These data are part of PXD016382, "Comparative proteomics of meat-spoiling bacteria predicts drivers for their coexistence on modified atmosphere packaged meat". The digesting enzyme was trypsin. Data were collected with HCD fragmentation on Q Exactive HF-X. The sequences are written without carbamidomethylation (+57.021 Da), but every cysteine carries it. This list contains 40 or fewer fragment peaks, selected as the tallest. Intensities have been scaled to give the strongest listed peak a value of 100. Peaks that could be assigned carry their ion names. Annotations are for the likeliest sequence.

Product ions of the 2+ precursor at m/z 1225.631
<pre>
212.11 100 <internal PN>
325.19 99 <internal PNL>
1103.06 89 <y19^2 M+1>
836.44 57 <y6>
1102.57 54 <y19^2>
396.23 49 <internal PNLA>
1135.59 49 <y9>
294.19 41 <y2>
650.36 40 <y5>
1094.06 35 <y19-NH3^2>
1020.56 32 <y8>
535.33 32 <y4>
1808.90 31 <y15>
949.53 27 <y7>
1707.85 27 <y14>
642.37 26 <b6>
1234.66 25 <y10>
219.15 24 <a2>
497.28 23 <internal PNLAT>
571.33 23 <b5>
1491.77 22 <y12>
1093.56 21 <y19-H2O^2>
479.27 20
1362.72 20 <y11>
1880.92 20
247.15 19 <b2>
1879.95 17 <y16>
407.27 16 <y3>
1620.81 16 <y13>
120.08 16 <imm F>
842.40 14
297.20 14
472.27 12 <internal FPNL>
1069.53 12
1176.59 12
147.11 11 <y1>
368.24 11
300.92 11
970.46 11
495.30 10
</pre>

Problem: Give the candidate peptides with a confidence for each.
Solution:
- VFPNLATSEEQVDALWDQIFK (very high)